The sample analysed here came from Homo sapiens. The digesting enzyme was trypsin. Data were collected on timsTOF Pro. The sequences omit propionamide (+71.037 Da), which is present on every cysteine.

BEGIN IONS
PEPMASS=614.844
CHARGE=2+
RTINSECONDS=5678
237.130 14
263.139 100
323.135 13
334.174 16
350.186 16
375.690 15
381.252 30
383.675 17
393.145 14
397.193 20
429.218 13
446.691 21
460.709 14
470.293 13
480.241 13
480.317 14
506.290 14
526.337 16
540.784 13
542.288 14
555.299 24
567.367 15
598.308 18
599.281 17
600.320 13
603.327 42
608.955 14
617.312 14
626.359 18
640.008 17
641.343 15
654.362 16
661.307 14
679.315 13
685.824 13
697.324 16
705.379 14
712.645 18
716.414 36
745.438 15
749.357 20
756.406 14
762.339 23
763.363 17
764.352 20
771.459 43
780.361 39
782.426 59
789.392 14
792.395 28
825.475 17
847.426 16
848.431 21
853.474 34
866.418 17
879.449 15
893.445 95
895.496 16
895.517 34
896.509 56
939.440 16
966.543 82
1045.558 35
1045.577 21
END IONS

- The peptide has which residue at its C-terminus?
  It is phenylalanine (F).

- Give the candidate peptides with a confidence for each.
  LPLGVCAGIAPF
ID confidence: high, 99%
Runners-up: nothing close

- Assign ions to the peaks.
  263.139: y2
334.174: y3
381.252: b4
480.317: b5
654.362: b6
749.357: y7
782.426: b8
848.431: y8
895.517: b9
966.543: b10
1045.577: b11-H2O